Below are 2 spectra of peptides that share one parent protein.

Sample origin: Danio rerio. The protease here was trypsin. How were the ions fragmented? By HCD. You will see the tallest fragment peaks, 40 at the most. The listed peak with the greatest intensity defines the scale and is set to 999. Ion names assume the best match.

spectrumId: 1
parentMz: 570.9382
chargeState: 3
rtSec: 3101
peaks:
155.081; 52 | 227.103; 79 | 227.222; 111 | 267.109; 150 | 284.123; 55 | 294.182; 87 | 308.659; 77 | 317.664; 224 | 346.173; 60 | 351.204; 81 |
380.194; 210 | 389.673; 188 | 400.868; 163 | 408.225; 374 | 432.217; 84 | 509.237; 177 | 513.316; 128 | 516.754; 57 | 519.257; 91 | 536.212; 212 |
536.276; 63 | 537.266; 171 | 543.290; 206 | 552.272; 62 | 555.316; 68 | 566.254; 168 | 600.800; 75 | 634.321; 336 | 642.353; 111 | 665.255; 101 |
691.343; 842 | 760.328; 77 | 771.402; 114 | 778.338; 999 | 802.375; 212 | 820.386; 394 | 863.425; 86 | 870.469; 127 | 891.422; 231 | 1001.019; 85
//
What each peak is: 778.338 = b(7), 691.343 = y(7), 820.386 = y(8), 408.225 = y(4), 634.321 = y(6), 891.422 = b(8), 317.664 = y(6) 2+, 802.375 = y(8)-H2O, 380.194 = b(3), 389.673 = b(7) 2+, 509.237 = b(4), 537.266 = y(5), 566.254 = b(5), 267.109 = internal-EH, 519.257 = y(5)-H2O, 294.182 = y(2), 863.425 = a(8), 351.204 = y(3), 227.103 = internal-PE, 760.328 = b(7)-H2O, 308.659 = y(6)-H2O 2+, 346.173 = y(7) 2+, 284.123 = internal-EGP, 155.081 = internal-GP
Best match: IEHEGPDIEGPEGGFK
Confidence: confident

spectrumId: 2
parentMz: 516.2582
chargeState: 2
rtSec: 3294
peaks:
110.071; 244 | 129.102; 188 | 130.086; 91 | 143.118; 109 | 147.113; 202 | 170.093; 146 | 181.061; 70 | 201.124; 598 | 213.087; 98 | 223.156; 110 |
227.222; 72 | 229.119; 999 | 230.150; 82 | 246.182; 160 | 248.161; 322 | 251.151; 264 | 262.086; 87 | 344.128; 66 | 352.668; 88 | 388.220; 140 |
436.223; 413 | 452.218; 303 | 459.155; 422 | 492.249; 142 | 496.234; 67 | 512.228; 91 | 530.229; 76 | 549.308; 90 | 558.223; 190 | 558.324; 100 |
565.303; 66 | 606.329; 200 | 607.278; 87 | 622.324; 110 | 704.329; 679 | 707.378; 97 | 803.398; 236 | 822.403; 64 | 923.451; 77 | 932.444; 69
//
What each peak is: 229.119 = b(2), 704.329 = y(6), 201.124 = a(2), 459.155 = internal-PDMD, 803.398 = y(7), 147.113 = y(1), 558.223 = internal-PDMDV, 129.102 = y(1)-H2O, 246.182 = y(2), 492.249 = y(4), 213.087 = internal-PD, 130.086 = y(1)-NH3, 352.668 = y(6) 2+, 607.278 = y(5), 932.444 = y(8), 344.128 = internal-PDM
Best match: VEVPDMDVK
Confidence: confident
Probable co-eluting peptide: NM[Oxidation]LHITDTGIGMTK (3+), giving 248.161 = y(2), 262.086 = b(2), 436.223 = y(4), 512.228 = b(4), 549.308 = y(5), 606.329 = y(6), 707.378 = y(7), 822.403 = y(8), 923.451 = y(9)

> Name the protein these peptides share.
AHNAK nucleoprotein (ahnak, F1QZ50).